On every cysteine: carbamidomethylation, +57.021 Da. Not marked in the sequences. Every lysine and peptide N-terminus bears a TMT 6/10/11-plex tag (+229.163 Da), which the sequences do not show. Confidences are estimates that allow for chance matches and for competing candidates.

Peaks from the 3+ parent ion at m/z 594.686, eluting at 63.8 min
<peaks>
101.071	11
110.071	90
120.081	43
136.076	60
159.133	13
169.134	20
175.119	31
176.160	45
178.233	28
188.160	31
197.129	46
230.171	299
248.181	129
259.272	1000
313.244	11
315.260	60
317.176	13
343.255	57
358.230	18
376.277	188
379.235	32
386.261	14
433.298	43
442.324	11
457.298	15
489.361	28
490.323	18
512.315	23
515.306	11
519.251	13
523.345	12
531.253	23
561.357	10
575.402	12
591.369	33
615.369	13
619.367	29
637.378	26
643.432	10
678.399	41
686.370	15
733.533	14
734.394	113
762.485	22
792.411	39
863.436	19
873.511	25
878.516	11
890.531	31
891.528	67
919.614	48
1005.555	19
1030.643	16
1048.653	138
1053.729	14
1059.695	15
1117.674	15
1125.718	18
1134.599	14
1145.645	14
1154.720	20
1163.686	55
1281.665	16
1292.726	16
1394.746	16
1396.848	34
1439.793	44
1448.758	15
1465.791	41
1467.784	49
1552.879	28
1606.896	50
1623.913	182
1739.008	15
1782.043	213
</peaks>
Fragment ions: y1 +K (376.277) | y2 +K (733.533) | y3 +W (919.614) | y4 +E (1048.653) | y5 +N(+0.98) (1163.686) | y6 +E (1292.726) | y7 +F (1439.793) | b1 +L (343.255) | b2 +F (490.323) | b3 +E (619.367) | b4 +N(+0.98) (734.394) | b5 +E (863.436) | y4-H2O (1030.643) | a1 (315.260) | a3 (591.369) | precursor++ (891.528) | precursor (1782.043) | immonium F (120.081) | tag ion (230.171)
Peptide: LFEN(+0.98)EWKK (very high)
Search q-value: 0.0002; Protein match: Cystathionine gamma-synthase/O-acetylhomoserine (thiol)-lyase (metI, O31631)

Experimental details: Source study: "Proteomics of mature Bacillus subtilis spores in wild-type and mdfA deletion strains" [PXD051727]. Species: Bacillus subtilis PY79. Sample details: strain: PY79; material: mature spores; extract: high pH reversed-phase peptide fraction; fraction: 5. Digestion of the proteins employed trypsin. MS/MS acquired on Orbitrap Fusion.